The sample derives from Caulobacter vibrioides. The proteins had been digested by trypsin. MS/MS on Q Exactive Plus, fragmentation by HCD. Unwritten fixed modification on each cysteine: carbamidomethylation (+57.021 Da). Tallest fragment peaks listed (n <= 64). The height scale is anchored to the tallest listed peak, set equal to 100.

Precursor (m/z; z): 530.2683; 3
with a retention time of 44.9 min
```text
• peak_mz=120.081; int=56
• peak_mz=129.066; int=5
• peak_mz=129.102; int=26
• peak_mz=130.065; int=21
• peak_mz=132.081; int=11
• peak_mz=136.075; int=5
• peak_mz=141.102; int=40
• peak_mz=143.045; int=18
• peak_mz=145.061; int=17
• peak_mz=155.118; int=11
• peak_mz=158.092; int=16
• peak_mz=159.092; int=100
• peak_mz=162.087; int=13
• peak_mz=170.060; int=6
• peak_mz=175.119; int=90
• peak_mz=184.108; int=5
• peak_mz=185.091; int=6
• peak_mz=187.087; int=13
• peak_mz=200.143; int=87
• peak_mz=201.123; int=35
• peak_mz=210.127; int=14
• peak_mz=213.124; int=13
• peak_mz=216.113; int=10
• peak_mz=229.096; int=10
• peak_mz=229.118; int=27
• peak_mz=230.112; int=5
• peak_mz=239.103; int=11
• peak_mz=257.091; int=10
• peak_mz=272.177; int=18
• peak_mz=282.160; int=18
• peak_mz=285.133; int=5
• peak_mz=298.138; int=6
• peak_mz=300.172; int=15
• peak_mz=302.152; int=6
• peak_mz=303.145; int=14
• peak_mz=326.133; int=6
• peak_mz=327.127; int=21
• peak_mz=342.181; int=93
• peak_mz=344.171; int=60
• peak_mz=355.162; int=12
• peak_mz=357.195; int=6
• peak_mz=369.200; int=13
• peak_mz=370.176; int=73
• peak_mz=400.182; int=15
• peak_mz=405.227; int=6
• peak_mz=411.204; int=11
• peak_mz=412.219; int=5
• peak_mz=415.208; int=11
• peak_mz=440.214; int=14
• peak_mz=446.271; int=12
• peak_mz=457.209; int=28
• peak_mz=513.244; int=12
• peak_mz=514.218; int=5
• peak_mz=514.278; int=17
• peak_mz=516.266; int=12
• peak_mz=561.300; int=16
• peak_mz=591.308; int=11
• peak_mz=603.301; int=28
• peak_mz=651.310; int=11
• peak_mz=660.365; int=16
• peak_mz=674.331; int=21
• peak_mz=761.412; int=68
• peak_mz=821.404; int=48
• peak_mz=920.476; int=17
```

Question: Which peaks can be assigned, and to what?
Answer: 175.12 y1 +R, 369.20 y3 +GH, 516.27 y4 +F, 603.30 y5 +S, 302.15 y5²⁺, 674.33 y6 +A, 821.40 y7 +F, 411.20 y7²⁺, 920.48 y8 +V, 129.07 b2 +GA, 230.11 b3 +T, 158.09 y1-NH3, 651.31 b7-H2O, 327.13 PDN internal, 440.21 PDNL internal, 120.08 imm F

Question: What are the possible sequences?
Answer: GATPDNLVFASFGHR
Estimated probability: 99%
Looks chimeric with: LWTVDITGR, charge 2, m/z 530.79; its peaks: 300.17 b2, 446.27 y4, 561.30 y5, 660.37 y6, 761.41 y7